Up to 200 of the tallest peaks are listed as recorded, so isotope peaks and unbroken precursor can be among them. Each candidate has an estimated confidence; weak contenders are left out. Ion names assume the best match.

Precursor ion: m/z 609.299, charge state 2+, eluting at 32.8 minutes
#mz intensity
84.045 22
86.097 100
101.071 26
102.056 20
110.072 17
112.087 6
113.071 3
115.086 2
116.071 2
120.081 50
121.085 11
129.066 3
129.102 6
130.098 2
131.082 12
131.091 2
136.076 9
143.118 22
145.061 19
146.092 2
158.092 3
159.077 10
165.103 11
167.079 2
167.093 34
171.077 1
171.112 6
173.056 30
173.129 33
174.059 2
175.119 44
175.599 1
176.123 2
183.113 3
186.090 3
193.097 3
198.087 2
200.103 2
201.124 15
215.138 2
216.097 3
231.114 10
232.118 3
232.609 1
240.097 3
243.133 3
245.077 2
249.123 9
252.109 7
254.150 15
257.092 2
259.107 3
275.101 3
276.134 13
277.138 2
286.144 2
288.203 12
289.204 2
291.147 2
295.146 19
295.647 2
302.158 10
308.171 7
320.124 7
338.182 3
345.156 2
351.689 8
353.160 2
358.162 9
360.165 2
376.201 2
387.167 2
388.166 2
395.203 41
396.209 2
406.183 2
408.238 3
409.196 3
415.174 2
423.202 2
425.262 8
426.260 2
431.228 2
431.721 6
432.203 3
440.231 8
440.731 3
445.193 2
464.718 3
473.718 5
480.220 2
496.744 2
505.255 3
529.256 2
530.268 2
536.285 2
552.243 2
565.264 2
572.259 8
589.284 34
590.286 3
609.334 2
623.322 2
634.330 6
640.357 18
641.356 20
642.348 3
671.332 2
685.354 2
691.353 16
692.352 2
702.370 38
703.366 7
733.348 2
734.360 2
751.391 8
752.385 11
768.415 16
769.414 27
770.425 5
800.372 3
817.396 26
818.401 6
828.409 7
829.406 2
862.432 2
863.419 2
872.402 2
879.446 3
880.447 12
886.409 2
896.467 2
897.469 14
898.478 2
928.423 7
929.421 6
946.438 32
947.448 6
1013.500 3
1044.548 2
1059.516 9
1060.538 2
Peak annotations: {"175.119": "y1+ +R", "338.182": "y2+ +Y", "395.203": "y3+ +G", "589.284": "y4+ +H[Carbamidomethyl]", "702.370": "y5+ +I", "351.689": "y5++", "817.396": "y6+ +D", "946.438": "y7+ +E", "473.718": "y7++", "1059.516": "y8+ +L", "530.268": "y8++", "159.077": "b2+ +AS", "158.092": "y1-NH3+", "572.259": "y4-NH3+", "800.372": "y6-NH3+", "928.423": "y7-H2O+", "464.718": "y7-H2O++", "565.264": "y9-NH3++", "254.150": "b3-H2O+", "131.082": "a2+", "358.162": "internal-LED", "415.174": "internal-H[Carbamidomethyl]GY", "423.202": "internal-DIH[Carbamidomethyl]", "445.193": "internal-SLED", "480.220": "internal-DIH[Carbamidomethyl]G", "552.243": "internal-EDIH[Carbamidomethyl]", "84.045": "imm. E-H2O", "86.097": "imm. L/I", "102.056": "imm. E", "110.072": "imm. H", "112.087": "imm. R-NH3", "136.076": "imm. Y", "176.123": "y1+ M+1", "396.209": "y3+ M+1", "590.286": "y4+ M+1", "818.401": "y6+ M+1", "929.421": "y7-H2O+ M+1", "947.448": "y7+ M+1"}
ID: ASLEDIH[Carbamidomethyl]GYR
Confidence in the match: strong, 90%
Formula: C52H80N16O18 | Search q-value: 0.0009

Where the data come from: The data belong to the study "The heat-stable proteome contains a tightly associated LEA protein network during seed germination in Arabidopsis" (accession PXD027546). Sample source (organism): Arabidopsis thaliana. Heat-stable protein fraction (95 °C, 10 min); filter-aided urea digestion with trypsin/Lys-C; C18 desalting; nanoLC on a PepMap C18 25 cm column with a 120 min gradient; Q Exactive HF, data-dependent top-10 positive-mode acquisition. Experimental condition: strain: Col-0; genotype: wild type; extract: heat-stable protein fraction. Enzymatic digestion was performed using trypsin. Instrument = Q Exactive HF; fragmentation = HCD.